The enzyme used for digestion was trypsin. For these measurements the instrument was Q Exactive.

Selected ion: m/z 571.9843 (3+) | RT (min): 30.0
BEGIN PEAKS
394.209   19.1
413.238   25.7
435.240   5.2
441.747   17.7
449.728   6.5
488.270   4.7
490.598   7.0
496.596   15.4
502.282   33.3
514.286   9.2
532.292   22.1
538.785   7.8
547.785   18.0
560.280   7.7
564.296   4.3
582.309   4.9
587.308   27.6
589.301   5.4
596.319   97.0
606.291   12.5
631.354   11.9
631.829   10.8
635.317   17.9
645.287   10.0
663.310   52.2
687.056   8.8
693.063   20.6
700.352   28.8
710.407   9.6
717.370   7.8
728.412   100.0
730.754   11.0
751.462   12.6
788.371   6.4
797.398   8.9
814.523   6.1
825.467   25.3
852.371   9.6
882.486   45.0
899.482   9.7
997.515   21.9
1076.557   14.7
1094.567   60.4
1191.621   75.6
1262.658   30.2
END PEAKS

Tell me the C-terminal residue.
Lysine, written K.

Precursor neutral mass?
M = (m/z − 1.00728) × 3 = 1712.931 Da.

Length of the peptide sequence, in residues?
Length: 16 residues.

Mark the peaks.
532.292 y4, 631.354 y5 +V, 728.412 y6 +P, 825.467 y7 +P, 413.238 y7²⁺, 882.486 y8 +G, 441.747 y8²⁺, 997.515 y9 +D, 1094.567 y10 +P, 547.785 y10²⁺, 1191.621 y11 +P, 596.319 y11²⁺, 1262.658 y12 +A, 631.829 y12²⁺, 496.596 y14³⁺ +PQ, 710.407 y6-H2O, 1076.557 y10-H2O, 538.785 y10-H2O²⁺, 587.308 y11-H2O²⁺, 394.209 int PQAP, 435.240 int PVHT, 582.309 int PVHTF, 606.291 int PQAPPD

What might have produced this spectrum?
1. LIPQAPPDGPPVHTFK 0.99